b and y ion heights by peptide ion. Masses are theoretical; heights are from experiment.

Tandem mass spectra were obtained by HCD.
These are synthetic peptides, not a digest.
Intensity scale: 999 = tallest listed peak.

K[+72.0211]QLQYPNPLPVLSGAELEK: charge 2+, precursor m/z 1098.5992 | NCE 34
147.113 122 y1
276.155 85 y2
329.182 853 b2
389.239 54 y3
442.266 455 b3
518.282 58 y4
570.325 206 b4
646.341 130 y6
733.373 267 y7
733.388 267 b5
846.457 194 y8
1042.578 999 y10
1252.715 527 y12
1366.758 83 y13
1463.810 864 y14
1463.826 864 b12
1626.874 137 y15

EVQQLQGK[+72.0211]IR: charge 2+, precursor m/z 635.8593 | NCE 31
175.119 514 y1
229.118 204 b2
288.203 211 y2
337.203 8 y5++
357.177 130 b3
393.745 39 y6++
485.235 68 b4
488.319 71 y3
492.261 25 b8++
521.804 24 y8++
545.341 872 y4
571.338 189 y9++
598.320 46 b5
673.399 999 y5
726.378 5 b6
783.400 7 b7
786.483 660 y6
914.542 645 y7
1042.600 374 y8

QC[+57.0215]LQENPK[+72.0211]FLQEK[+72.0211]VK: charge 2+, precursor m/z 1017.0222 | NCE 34
147.113 459 y1
246.181 192 y2
446.297 304 y3
575.340 300 y4
630.864 96 y9++
703.398 333 y5
816.483 397 y6
963.551 446 y7
1163.667 166 y8
1260.720 999 y9
1374.763 239 y10
1503.805 235 y11

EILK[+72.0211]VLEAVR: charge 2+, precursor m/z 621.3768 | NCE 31
175.119 442 y1
243.134 316 b2
274.187 81 y2
294.179 9 y5++
345.224 210 y3
356.218 49 b3
443.771 36 y7++
474.267 180 y4
484.787 5 b8++
500.313 49 y8++
556.334 40 b4
587.351 547 y5
686.420 999 y6
768.487 16 b6
886.536 392 y7
999.620 387 y8

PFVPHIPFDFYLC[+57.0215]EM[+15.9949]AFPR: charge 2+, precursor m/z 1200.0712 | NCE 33
175.119 91 y1
245.128 999 b2
272.172 196 y2
344.197 380 b3
419.240 85 y3
441.250 192 b4
490.277 122 y4
578.309 661 b5
637.313 61 y5
691.393 281 b6
732.818 26 y11++

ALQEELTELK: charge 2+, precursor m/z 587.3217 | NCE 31
147.113 461 y1
185.128 863 b2
260.197 499 y2
302.189 10 y5++
313.187 277 b3
389.239 142 y3
442.230 320 b4
490.287 649 y4
551.803 52 y9++
571.272 116 b5
603.371 414 y5
732.414 588 y6
861.456 999 y7
989.515 377 y8
1027.531 15 b9

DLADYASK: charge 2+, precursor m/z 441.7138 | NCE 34
147.113 730 y1
229.118 479 b2
234.145 896 y2
305.182 424 y3
468.245 476 y4
583.272 240 y5
654.309 999 y6

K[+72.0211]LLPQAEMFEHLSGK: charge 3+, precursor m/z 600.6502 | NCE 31
147.113 363 y1
204.134 233 y2
262.676 101 b4++
291.166 393 y3
314.207 999 b2
326.705 93 b5++
335.680 24 y6++
362.224 94 b6++
404.250 451 y4
409.214 106 y7++
427.292 913 b3
474.734 90 y8++
524.344 9 b4
541.309 275 y5
574.774 79 y10++
638.803 114 y11++
670.352 90 y6
687.330 829 y12++
723.440 117 b6
743.872 72 y13++
817.420 530 y7
827.419 61 b14++
852.483 367 b7
948.461 390 y8
983.523 23 b8
1077.503 87 y9
1148.541 394 y10
1373.652 35 y12

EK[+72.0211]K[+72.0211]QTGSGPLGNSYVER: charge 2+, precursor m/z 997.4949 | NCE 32
175.119 699 y1
304.162 451 y2
330.166 351 b2
403.230 431 y3
517.767 42 y9++
530.282 555 b3
566.293 275 y4
653.325 252 y5
732.857 29 y14++
759.388 207 b5
767.368 163 y6
796.384 171 b14++
816.410 90 b6
824.390 733 y7
903.442 132 b7
910.439 59 b16++
932.974 46 y16++
937.474 33 y8
1034.526 640 y9
1091.548 938 y10
1178.580 252 y11
1235.601 872 y12
1336.649 999 y13
1464.708 557 y14
1664.824 98 y15
1690.828 27 b15